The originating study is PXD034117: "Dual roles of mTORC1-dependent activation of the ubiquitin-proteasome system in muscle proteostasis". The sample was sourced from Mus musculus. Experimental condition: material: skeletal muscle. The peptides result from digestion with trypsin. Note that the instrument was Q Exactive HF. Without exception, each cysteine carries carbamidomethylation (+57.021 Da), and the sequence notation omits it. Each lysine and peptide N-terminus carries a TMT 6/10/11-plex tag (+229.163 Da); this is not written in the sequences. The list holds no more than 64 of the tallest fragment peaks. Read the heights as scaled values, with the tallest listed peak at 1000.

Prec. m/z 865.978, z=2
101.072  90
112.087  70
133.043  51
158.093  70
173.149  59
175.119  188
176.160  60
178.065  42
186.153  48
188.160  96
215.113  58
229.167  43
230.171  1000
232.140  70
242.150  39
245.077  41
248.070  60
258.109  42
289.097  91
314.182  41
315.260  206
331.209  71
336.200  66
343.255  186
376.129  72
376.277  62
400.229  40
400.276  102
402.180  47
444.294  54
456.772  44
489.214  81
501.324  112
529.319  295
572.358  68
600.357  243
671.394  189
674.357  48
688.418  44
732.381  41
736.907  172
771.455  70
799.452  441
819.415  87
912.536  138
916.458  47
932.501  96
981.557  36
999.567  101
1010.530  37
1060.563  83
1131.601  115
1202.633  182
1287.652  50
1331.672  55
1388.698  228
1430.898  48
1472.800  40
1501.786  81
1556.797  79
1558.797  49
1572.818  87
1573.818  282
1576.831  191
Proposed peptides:
  LGEAAQLSCQIVGR - almost certain
Molecular formula: C70[13C]4H128N21[15N]O23S
Monoisotopic mass: 1729.9348 Da
Cleavages seen: 13 of 13
Source protein: Titin (Ttn, A2ASS6)
Location: 32335-32348
Species: Mus musculus
Neutral mass: 1729.941 Da
Peak annotations: 230.17 -> whole tag, 799.45 -> b6+, 529.32 -> b3+, 600.36 -> b4+, 1388.70 -> y13+, 315.26 -> a1+, 671.39 -> b5+, 175.12 -> y1+, 343.26 -> b1+, 1202.63 -> y11+, 912.54 -> b7+, 1131.60 -> y10+, 501.32 -> a3+, 400.28 -> b2+, 999.57 -> b8+, 932.50 -> y8+, 289.10 -> internal-CQ, 101.07 -> imm. Q, 819.42 -> y7+, 1060.56 -> y9+, 489.21 -> internal-QLSC, 376.13 -> internal-SCQ, 331.21 -> y3+, 232.14 -> y2+, 158.09 -> y1-NH3+, 112.09 -> imm. R-NH3, 771.46 -> a6+, 572.36 -> y5+, 248.07 -> internal-SC, 215.11 -> y2-NH3+, 1331.67 -> y12+, 444.29 -> y4+, 133.04 -> imm. C(cam), 1287.65 -> b10+, 402.18 -> internal-CQI, 258.11 -> internal-GEA, 314.18 -> y3-NH3+, 732.38 -> y6+, 242.15 -> internal-QL, 981.56 -> b8-H2O+